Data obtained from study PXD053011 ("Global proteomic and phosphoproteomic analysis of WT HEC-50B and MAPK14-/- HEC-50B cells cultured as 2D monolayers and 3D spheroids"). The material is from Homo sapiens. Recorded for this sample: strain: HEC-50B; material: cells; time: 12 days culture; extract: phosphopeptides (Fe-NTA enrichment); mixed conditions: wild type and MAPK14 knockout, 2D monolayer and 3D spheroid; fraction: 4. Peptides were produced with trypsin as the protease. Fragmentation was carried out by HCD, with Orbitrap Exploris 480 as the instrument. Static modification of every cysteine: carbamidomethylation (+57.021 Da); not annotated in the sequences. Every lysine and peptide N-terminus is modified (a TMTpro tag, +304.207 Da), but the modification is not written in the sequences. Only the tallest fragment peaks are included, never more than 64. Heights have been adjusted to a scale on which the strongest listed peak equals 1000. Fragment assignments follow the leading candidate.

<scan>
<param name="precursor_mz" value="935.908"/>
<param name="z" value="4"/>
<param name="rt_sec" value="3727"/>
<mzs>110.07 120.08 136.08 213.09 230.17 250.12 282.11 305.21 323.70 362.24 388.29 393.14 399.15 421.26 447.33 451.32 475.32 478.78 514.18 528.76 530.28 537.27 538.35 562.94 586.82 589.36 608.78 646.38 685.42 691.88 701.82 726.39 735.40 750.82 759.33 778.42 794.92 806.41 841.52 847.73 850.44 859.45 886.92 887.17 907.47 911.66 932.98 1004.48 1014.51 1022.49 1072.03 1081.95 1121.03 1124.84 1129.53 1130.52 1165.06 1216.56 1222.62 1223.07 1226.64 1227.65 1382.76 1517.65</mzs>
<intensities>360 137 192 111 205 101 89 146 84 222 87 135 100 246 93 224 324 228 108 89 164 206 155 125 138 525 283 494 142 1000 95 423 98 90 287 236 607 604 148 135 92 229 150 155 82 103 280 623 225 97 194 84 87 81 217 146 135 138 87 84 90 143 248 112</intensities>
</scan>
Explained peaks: 451.32 = y1 | 538.35 = y2 | 685.42 = y3 | 841.52 = y4 | 421.26 = y4^2+ | 478.78 = y5^2+ | 586.82 = y7^2+ | 1382.76 = y9 | 691.88 = y9^2+ | 562.94 = y11^3+ | 362.24 = b1 | 475.32 = b2 | 589.36 = b3 | 646.38 = b4 | 806.41 = b5 | 726.39 = y10-98^2+ | 794.92 = y11-98^2+ | 859.45 = y12-98^2+ | 932.98 = y13-98^2+ | 1014.51 = y14-98^2+ | 1072.03 = y15-98^2+ | 1129.53 = y16-98^2+ | 1165.06 = y17-98^2+ | 1004.48 = b7-98 | 1216.56 = b9-98 | 1517.65 = b12-98 | 447.33 = a2 | 778.42 = a5 | 213.09 = int PD | 399.15 = int PDAD | 514.18 = int PDADD | 110.07 = imm. H | 120.08 = imm. F | 136.08 = imm. Y | 305.21 = whole tag
Best hit: GLNGCES(ph)PDADDYFEHS(ph)PLSEDRFSK (confident)
Modified residues: phosphorylation on S7 and phosphorylation on S17; Elemental formula: C142[13C]14H234N36[15N]4O60P2S; Intensity explained: 72%; Backbone bonds with an ion: 13 of 25; Measured neutral mass: 3739.603 Da